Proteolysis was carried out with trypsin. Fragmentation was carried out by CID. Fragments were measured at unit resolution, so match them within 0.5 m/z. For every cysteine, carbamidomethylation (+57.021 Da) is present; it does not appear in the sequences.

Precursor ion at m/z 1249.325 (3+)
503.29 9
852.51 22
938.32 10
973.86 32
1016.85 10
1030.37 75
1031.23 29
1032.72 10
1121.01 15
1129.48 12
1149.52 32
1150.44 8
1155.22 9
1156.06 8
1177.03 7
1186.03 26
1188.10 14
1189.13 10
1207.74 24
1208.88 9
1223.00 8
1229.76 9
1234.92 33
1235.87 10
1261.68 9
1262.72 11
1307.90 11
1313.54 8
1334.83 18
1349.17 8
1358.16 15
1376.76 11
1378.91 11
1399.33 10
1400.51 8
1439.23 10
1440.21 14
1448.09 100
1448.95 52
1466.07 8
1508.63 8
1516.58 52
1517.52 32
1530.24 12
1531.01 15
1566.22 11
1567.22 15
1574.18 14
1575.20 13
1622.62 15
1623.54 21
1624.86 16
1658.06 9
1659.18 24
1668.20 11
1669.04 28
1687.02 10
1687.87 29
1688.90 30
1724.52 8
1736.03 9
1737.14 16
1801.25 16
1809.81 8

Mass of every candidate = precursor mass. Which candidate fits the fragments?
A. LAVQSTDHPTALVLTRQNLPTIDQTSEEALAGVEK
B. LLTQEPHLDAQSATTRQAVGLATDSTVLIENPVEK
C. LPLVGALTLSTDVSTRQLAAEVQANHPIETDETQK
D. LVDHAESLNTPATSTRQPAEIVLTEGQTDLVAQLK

LAVQSTDHPTALVLTRQNLPTIDQTSEEALAGVEK, candidate A. Matching b and y ions: 27 for A, 4 for B, 4 for C and 2 for D.

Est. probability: 99%
Annotation: 503.29 is y5, 852.51 is b8, 973.86 is b18++, 1030.37 is b19++, 1032.72 is y10, 1129.48 is b21++, 1155.22 is y32+++, 1177.03 is b22-H2O++, 1186.03 is b22++, 1234.92 is b12, 1235.87 is b12 13C, 1261.68 is y12, 1313.54 is y24++, 1358.16 is b25++, 1376.76 is y13, 1399.33 is y26++, 1448.09 is y27++, 1466.07 is b27++, 1516.58 is y28++, 1566.22 is b29++, 1574.18 is y29++, 1622.62 is b30++, 1658.06 is b31++, 1659.18 is y31-H2O++, 1668.20 is y31++, 1687.87 is y16, 1688.90 is y16 13C, 1736.03 is b33++